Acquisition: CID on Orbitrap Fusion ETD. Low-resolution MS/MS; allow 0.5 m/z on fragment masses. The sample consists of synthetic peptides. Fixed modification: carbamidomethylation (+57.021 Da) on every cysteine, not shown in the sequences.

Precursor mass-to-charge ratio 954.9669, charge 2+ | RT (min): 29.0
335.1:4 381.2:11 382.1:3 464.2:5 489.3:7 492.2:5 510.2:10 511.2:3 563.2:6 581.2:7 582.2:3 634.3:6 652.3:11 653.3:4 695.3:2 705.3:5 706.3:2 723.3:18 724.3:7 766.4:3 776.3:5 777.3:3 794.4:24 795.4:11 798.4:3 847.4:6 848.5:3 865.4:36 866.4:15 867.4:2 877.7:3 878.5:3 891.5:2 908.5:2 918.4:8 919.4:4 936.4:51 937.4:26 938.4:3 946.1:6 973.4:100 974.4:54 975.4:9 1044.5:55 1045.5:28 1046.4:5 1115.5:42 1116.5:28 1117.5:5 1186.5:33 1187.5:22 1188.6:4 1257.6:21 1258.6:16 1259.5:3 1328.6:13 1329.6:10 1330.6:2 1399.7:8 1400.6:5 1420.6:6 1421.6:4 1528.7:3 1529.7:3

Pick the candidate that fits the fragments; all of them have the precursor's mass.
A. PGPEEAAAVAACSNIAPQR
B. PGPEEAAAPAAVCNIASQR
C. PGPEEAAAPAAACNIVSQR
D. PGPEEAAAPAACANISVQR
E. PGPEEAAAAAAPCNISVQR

Answer: E
The b and y ion matches total 11 for A, 13 for B, 14 for C, 14 for D and 19 for E.

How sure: very strong
Marked peaks: 381.2 is b(4), 382.1 is b(4) iso1, 489.3 is y(4), 492.2 is b(5)-H2O, 510.2 is b(5), 511.2 is b(5) iso1, 563.2 is b(6)-H2O, 581.2 is b(6), 582.2 is b(6) iso1, 634.3 is b(7)-H2O, 652.3 is b(7), 653.3 is b(7) iso1, 695.3 is a(8), 705.3 is b(8)-H2O, 723.3 is b(8), 724.3 is b(8) iso1, 766.4 is a(9), 776.3 is b(9)-H2O, 777.3 is b(9)-H2O iso1, 794.4 is b(9), 795.4 is b(9) iso1, 847.4 is b(10)-H2O, 848.5 is b(10)-H2O iso1, 865.4 is b(10), 866.4 is b(10) iso1, 908.5 is a(11), 918.4 is b(11)-H2O, 936.4 is b(11), 937.4 is b(11) iso1, 973.4 is y(8), 974.4 is y(8) iso1, 1044.5 is y(9), 1045.5 is y(9) iso1, 1115.5 is y(10), 1116.5 is y(10) iso1, 1186.5 is y(11), 1187.5 is y(11) iso1, 1257.6 is y(12), 1258.6 is y(12) iso1, 1328.6 is y(13), 1329.6 is y(13) iso1, 1399.7 is y(14), 1400.6 is y(14) iso1, 1420.6 is b(15), 1421.6 is b(15) iso1, 1528.7 is y(15), 1529.7 is y(15) iso1